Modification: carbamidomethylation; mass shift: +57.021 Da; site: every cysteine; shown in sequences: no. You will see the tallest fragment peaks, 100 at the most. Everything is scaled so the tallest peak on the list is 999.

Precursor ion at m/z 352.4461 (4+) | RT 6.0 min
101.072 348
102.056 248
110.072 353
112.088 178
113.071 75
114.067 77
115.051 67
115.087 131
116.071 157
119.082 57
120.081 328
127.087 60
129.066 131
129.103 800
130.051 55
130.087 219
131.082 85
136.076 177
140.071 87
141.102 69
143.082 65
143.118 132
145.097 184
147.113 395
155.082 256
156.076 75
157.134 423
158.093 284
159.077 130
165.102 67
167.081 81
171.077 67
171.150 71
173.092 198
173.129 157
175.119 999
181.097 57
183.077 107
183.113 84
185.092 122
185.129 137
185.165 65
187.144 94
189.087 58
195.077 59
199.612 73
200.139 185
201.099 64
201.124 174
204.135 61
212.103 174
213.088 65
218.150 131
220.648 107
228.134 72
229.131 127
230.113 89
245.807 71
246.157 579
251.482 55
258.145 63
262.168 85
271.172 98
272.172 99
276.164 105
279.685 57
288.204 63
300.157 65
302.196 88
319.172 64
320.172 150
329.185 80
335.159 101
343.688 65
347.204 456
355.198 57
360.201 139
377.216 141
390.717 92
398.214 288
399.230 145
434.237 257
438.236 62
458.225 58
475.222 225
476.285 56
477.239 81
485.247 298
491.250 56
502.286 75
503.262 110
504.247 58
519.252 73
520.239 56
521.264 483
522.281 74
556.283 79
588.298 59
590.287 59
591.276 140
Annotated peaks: 175.119 y(1) +R; 246.157 y(2) +A; 347.204 y(3) +T; 434.237 y(4) +S; 521.264 y(5) +S; 129.103 b(2)²⁺ +KK; 158.093 y(1)-NH3; 229.131 y(2)-NH3; 165.102 y(3)-H2O²⁺; 503.262 y(5)-H2O; 504.247 y(5)-NH3; 355.198 b(3)-NH3; 399.230 b(7)-H2O²⁺; 458.225 int. DLTQ; 101.072 immonium Q; 112.088 immonium R-NH3
Assignment: KKDLTQTASSTAR
ID confidence: 0.99
Chemical formula: C57H103N19O22
Error: +2.0 ppm
Intensity explained: 33%
Cleavages seen: 6 of 12
From protein: Myoferlin (Myof, Q69ZN7)
Species: Mus musculus
Neutral mass: 1405.755 Da

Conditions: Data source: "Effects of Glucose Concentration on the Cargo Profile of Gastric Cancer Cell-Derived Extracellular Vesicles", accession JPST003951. In terms of species, the sample is from Mus musculus. The protease here was trypsin. The mass spectrometer used for acquisition was Q Exactive.